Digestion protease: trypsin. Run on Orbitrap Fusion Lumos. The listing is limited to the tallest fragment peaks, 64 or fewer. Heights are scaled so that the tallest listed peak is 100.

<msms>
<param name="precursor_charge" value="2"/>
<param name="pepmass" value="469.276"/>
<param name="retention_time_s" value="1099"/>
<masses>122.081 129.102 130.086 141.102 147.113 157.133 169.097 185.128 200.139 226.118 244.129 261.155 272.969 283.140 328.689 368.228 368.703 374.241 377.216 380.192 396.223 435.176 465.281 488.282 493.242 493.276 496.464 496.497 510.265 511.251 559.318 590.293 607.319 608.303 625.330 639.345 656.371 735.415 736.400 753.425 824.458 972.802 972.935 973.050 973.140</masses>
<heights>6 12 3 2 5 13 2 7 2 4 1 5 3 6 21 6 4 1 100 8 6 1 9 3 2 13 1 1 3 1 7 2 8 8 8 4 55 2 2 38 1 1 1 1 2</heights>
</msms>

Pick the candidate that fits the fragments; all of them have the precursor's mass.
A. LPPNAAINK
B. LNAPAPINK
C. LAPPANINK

C.

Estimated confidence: firm
Ion assignments: 129.102 (y1-H2O); 130.086 (y1-NH3); 141.102 (int(AP-CO)); 147.113 (y1); 157.133 (a2); 169.097 (int(AP)); 185.128 (b2); 244.129 (y2-NH3); 261.155 (y2); 283.140 (int(PAN)); 328.689 (y6++); 368.703 (y7-NH3++); 374.241 (y3); 377.216 (y7++); 380.192 (int(PPAN)); 396.223 (int(PANI)); 488.282 (y4); 493.276 (int(PPANI)); 510.265 (int(PANIN)); 559.318 (y5); 607.319 (int(PPANIN)); 639.345 (y6-NH3); 656.371 (y6); 736.400 (y7-NH3); 753.425 (y7); 824.458 (y8)